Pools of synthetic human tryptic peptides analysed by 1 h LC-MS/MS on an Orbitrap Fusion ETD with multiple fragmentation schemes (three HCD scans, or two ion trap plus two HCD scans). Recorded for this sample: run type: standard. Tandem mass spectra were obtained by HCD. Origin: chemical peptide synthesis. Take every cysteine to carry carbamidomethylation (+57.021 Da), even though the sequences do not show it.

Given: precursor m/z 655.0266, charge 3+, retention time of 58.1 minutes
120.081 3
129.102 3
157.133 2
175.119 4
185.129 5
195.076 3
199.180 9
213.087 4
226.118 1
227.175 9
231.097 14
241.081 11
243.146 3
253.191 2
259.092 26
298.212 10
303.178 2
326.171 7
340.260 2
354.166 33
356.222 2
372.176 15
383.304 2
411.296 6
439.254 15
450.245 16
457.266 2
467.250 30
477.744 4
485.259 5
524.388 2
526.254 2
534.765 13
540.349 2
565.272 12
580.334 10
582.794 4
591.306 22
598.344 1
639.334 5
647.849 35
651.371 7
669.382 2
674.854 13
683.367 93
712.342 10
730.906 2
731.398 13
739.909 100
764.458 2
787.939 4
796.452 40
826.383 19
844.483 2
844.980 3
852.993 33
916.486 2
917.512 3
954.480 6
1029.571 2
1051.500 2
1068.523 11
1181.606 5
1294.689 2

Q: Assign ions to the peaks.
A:
ion	m/z
y1+ +R	175.119
y2+ +Q	303.178
y3+ +F	450.245
y4+ +D	565.272
y5+ +F	712.342
y6+ +N	826.383
y7+ +K	954.480
y7++	477.744
y8+ +N	1068.523
y8++	534.765
y9+ +L	1181.606
y9++	591.306
y10+ +L	1294.689
y10++	647.849
y11++ +A	683.367
y12++ +L	739.909
y13++ +L	796.452
y14++ +L	852.993
y15++ +E	917.512
b2+ +EE	259.092
b3+ +L	372.176
b4+ +L	485.259
b5+ +L	598.344
b6+ +A	669.382
y8-NH3+	1051.500
y8-NH3++	526.254
y9-NH3++	582.794
y10-NH3++	639.334
y11-NH3++	674.854
y12-H2O++	730.906
y12-NH3++	731.398
y13-NH3++	787.939
y14-NH3++	844.483
b2-H2O+	241.081
b3-H2O+	354.166
b4-H2O+	467.250
b5-H2O+	580.334
b6-H2O+	651.371
b7-H2O+	764.458
a2+	231.097
a4+	457.266
internal LA-CO	157.133
internal LA	185.129
internal LL-CO	199.180
internal LL	227.175
internal NK	243.146
internal LLA	298.212
internal LLL	340.260
internal LLLA	411.296
immonium F	120.081
y14-NH3++ M+1	844.980

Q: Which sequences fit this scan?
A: EELLLALLNKNFDFQR (prob. 99%)

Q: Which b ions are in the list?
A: b2, b3, b4, b5 and b6.

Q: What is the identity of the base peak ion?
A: Peak m/z 739.909 -> y12++: the last 12 residues (LALLNKNFDFQR), charge 2+.

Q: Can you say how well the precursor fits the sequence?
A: The m/z should be 655.0264 in theory, so the error is +0.3 ppm.

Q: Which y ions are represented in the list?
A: y1, y2, y3, y4, y5, y6, y7, y8, y9, y10, y11, y12, y13, y14 and y15.